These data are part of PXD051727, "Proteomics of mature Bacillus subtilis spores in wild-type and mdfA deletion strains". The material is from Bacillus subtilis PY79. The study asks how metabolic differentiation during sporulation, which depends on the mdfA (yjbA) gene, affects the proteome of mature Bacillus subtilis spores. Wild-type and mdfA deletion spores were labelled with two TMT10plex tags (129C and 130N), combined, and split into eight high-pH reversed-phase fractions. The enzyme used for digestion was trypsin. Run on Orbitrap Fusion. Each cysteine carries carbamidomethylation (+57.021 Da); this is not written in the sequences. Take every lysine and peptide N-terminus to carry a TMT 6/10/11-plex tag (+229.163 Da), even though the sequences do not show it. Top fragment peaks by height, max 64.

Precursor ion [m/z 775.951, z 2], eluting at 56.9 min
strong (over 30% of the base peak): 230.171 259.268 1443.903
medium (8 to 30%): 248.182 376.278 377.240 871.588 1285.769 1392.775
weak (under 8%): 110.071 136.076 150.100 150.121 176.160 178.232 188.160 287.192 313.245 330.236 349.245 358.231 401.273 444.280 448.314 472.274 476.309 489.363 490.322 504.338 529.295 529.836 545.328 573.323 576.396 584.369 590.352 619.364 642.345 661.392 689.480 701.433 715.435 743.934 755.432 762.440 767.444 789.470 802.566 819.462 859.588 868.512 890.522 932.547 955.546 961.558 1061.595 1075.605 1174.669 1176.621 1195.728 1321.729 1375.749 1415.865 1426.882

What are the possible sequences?
FVNATGLENK (99%)

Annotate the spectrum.
230.17,tag ion
349.25,a1+
376.28,y1+
377.24,b1+
448.31,a2+
472.27,y7-H2O++
476.31,b2+
490.32,y2+
529.30,y8-H2O++
573.32,b3-NH3+
590.35,b3+
619.36,y3+
661.39,b4+
762.44,b5+
767.44,precursor-NH3++
789.47,y5+
819.46,b6+
890.52,y6+
932.55,b7+
961.56,y7+
1061.60,b8+
1075.61,y8+
1174.67,y9+

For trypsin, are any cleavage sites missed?
It has none.